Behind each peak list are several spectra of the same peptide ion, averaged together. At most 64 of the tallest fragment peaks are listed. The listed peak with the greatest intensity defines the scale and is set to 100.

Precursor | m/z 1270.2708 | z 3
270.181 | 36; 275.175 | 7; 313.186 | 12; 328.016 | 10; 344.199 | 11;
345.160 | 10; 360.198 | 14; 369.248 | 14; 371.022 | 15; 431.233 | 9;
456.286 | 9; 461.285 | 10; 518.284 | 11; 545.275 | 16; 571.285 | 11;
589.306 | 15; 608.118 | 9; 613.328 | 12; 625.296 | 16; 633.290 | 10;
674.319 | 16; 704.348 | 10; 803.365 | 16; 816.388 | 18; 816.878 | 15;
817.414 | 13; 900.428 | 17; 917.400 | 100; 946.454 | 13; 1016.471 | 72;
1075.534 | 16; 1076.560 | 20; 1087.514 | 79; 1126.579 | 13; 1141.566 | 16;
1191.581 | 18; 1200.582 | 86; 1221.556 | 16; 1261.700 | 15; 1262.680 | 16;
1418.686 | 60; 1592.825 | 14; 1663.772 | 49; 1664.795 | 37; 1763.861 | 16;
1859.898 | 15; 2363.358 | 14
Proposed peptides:
- MLVSSDKLSN(deam)DPMNVIDWVNMFALAVNEENAAGGR, 50%
- MLVSSDKLSNDPMNVIDWVN(deam)MFALAVNEENAAGGR, 40%
- MLVSSDKLSNDPMN(deam)VIDWVNMFALAVNEENAAGGR, 5%
The site of the modification is ambiguous.
From protein: L-serine dehydratase 1 (sdaA, P16095)
Protein positions: 246-280
Fragment annotation, taking the likeliest candidate: 344.20 b3, 345.16 MNV internal, 360.20 y4, 431.23 b4, 545.28 y6, 633.29 b6, 674.32 y7, 803.37 y8, 816.88 b15++, 917.40 y9, 1016.47 y10, 1087.51 y11, 1191.58 b11, 1200.58 y12, 1418.69 y14, 1663.77 y16, 1664.80 y16 M+1

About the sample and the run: Biological source: Escherichia coli. For these spectra the fragmentation method was HCD.